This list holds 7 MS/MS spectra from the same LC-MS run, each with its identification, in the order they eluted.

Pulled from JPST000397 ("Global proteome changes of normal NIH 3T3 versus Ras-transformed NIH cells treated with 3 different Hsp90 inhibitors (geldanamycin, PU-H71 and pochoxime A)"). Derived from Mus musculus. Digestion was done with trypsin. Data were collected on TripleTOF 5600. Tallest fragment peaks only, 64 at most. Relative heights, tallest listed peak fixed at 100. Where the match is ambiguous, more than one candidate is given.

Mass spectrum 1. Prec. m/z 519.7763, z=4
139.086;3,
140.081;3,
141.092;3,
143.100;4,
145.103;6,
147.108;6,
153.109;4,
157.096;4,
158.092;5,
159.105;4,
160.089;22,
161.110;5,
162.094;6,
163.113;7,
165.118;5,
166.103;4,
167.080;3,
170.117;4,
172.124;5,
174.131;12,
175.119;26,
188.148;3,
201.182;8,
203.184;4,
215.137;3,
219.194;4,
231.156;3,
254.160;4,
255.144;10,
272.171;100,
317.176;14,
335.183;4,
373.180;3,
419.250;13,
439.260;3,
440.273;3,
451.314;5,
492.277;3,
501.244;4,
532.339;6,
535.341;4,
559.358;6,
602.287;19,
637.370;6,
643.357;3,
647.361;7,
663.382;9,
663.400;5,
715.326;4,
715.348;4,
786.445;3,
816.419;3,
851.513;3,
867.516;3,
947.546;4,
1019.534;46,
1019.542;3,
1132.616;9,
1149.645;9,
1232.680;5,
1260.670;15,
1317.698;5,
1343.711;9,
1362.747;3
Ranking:
- (itraq8)-NIDRTDLQTITNDPR [0.99]
Fragment matches: y(1) = 175.119, y(2) = 272.171, y(4) = 501.244, y(5) = 602.287, y(7) = 816.419, b(1) = 419.250, b(2) = 532.339, b(3) = 647.361, b(6) = 1019.542, b(7) = 1132.616, b(8) = 1260.670, y(1)-NH3 = 158.092, y(2)-H2O = 254.160, y(2)-NH3 = 255.144, b(4)-NH3 = 786.445, b(9)-H2O = 1343.711, a(8) = 1232.680, internal TI = 215.137, internal DRT = 373.180

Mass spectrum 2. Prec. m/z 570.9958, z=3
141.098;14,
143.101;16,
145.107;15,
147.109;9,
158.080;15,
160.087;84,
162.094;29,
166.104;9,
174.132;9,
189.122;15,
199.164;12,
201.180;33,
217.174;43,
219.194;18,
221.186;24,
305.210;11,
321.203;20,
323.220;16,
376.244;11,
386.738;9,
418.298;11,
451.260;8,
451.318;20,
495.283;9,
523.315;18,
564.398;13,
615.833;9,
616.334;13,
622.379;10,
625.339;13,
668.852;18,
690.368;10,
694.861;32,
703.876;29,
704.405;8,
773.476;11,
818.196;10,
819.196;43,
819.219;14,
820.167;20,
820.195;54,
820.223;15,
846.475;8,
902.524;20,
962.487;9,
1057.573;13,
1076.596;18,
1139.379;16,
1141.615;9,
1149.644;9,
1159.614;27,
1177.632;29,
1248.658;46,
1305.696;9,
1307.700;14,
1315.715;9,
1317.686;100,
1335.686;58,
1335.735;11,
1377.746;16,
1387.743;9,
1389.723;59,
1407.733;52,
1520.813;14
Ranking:
- (itraq8)-AFVENNPAIK(itraq8) [0.90]
Fragment matches: y(1) = 451.318, y(2) = 564.398, y(9) = 1335.735, b(1) = 376.244, b(2) = 523.315, b(3) = 622.379, b(6)-NH3 = 962.487, intact tag = 305.210

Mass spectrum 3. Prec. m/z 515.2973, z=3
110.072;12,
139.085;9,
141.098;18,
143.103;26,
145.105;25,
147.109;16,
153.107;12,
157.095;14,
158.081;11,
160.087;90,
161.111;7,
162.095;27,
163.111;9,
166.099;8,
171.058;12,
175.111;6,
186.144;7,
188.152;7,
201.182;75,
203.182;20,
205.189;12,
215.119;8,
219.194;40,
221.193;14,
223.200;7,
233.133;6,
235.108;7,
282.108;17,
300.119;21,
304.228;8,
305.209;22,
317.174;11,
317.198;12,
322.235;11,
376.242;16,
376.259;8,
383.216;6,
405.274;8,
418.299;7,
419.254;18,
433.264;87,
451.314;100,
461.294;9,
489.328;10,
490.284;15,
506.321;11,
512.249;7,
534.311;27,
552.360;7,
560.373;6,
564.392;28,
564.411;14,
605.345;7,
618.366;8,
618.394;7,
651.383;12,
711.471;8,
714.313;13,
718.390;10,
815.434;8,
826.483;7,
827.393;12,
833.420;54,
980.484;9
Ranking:
- (itraq8)-QTPSDFLK(itraq8) [0.99]
Fragment matches: y(1) = 451.314, y(2) = 564.392, y(3) = 711.471, y(4) = 826.483, b(1) = 433.264, b(2) = 534.311, b(4) = 718.390, b(5) = 833.420, b(6) = 980.484, a(1) = 405.274, a(2) = 506.321, intact tag = 305.209

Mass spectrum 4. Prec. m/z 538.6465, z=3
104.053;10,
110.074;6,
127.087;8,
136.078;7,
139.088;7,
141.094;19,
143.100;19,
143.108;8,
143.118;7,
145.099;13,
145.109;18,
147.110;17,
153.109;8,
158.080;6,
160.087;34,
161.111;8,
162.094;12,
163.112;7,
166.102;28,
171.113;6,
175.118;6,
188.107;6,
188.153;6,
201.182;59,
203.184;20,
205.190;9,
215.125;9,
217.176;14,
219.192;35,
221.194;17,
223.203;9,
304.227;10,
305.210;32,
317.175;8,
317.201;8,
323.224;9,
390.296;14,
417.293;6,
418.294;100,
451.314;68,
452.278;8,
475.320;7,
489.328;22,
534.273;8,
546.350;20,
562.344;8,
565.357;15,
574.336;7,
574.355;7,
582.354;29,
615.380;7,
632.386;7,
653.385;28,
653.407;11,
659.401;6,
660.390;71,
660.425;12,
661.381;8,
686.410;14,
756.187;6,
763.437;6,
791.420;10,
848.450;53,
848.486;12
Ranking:
- (itraq8)-IAGNMGLAMK(itraq8) [0.99]
Fragment matches: y(1) = 451.314, y(2) = 582.354, y(3) = 653.385, b(1) = 418.294, b(2) = 489.328, b(3) = 546.350, b(4) = 660.390, b(5) = 791.420, b(6) = 848.450, a(1) = 390.296, a(5) = 763.437, Imm-M = 104.053, intact tag = 305.210

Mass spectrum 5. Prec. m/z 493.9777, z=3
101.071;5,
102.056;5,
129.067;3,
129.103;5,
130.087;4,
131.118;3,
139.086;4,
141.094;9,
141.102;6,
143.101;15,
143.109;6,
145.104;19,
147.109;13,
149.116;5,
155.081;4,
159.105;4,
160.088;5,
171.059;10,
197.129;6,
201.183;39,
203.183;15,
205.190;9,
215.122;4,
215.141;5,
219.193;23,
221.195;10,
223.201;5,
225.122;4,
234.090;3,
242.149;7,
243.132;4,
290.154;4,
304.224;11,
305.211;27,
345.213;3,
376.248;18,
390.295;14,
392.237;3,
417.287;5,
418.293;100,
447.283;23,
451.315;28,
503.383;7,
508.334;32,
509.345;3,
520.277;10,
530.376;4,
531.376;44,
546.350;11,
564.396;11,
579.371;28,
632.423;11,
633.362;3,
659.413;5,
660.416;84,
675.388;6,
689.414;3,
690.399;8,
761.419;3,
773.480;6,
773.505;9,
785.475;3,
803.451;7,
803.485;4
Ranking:
- (itraq8)-LLELQAGK(itraq8) [0.99]
Fragment matches: y(1) = 451.315, y(2) = 508.334, y(3) = 579.371, b(1) = 418.293, b(2) = 531.376, b(3) = 660.416, b(4) = 773.505, y(4)-H2O = 689.414, y(4)-NH3 = 690.399, y(5)-NH3 = 803.485, a(1) = 390.295, a(2) = 503.383, a(3) = 632.423, internal LE-H2O = 225.122, internal LQ = 242.149, internal LE = 243.132, Imm-Q = 101.071, intact tag = 305.211

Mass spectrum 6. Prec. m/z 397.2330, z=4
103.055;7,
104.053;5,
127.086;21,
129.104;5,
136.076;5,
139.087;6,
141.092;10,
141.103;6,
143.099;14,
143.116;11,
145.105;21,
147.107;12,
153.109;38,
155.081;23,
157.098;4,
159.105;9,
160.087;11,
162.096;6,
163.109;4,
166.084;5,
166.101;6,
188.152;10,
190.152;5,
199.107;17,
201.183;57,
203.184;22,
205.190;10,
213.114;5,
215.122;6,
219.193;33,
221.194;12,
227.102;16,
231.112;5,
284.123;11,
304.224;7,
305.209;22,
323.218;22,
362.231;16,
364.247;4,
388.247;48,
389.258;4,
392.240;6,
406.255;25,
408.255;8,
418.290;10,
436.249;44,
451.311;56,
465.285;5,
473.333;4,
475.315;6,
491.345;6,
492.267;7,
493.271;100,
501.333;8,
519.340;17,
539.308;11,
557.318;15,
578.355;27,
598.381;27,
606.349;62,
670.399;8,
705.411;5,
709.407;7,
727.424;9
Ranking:
- (itraq8)-MGIVGPEFK(itraq8) [0.99]
Fragment matches: y(1) = 451.311, y(2) = 598.381, y(3) = 727.424, b(1) = 436.249, b(2) = 493.271, b(3) = 606.349, b(4) = 705.411, y(3)-H2O = 709.407, a(1) = 408.255, a(3) = 578.355, internal GPE = 284.123, Imm-M = 104.053, intact tag = 305.209

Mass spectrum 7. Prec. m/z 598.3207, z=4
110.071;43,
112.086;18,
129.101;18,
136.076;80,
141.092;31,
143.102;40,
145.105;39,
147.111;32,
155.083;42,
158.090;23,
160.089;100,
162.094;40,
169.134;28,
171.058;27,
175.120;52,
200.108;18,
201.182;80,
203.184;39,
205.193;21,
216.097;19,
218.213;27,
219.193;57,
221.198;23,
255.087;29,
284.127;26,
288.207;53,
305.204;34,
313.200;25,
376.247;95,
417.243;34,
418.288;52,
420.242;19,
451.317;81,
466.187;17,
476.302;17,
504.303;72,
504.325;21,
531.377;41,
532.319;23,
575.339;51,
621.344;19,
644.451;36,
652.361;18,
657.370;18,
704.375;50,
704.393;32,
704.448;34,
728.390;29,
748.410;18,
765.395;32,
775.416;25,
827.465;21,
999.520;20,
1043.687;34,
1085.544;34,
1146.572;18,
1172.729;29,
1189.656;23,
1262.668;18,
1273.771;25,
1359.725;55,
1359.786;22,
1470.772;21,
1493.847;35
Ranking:
- (itraq8)-AQAEAQQPVFNTLRDELR [0.99]
Fragment matches: y(1) = 175.120, y(2) = 288.207, y(3) = 417.243, y(10) = 1262.668, y(11) = 1359.725, b(1) = 376.247, b(2) = 504.303, b(3) = 575.339, b(4) = 704.393, b(5) = 775.416, y(1)-NH3 = 158.090, y(8)-NH3 = 999.520, y(9)-NH3 = 1146.572, b(11)-H2O = 1470.772, a(2) = 476.302, Imm-R-NH3 = 112.086